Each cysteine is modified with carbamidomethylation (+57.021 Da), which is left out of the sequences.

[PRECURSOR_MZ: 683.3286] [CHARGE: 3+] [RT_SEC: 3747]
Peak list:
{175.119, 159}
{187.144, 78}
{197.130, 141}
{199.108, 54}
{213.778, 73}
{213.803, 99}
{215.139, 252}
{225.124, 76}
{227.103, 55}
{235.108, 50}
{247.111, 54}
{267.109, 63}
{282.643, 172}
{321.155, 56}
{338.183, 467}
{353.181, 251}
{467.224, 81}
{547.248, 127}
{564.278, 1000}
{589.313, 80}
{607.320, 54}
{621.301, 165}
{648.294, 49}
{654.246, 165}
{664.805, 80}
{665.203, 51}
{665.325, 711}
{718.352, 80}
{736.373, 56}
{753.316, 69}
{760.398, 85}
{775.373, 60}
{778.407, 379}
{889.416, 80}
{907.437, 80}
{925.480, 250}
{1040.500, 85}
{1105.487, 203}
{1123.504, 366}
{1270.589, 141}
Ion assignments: 564.278 (y4) | 665.325 (y5) | 338.183 (y2) | 778.407 (y6) | 1123.504 (b10) | 215.139 (a2) | 353.181 (b3-H2O) | 925.480 (y7) | 1105.487 (b10-H2O) | 282.643 (y4++) | 175.119 (y1) | 547.248 (y4-NH3) | 760.398 (y6-H2O) | 1040.500 (y8) | 467.224 (y3) | 718.352 (b6-H2O) | 889.416 (b8-H2O) | 589.313 (b5-H2O) | 907.437 (b8) | 225.124 (b2-H2O) | 267.109 (int HE) | 775.373 (b7-H2O) | 321.155 (y2-NH3) | 227.103 (int PE) | 607.320 (b5) | 199.108 (int TP) | 648.294 (y5-NH3)
Peptide call: ELQVHEGNTDFLTPEYR
Match probability: 99%
Next best: none found
Monoisotopic mass: 2046.9647 Da
Error: -0.3 ppm
Bonds covered: 10 of 16
Organism: Mus musculus
Observed mass: 2046.964 Da

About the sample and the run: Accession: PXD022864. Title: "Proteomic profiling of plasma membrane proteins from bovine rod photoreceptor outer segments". The study covers Bos taurus and Mus musculus. Sample details: material: retina serial section; section number: 1. The digest was prepared with trypsin. The measurements used Q Exactive HF as the mass spectrometer and HCD for fragmentation.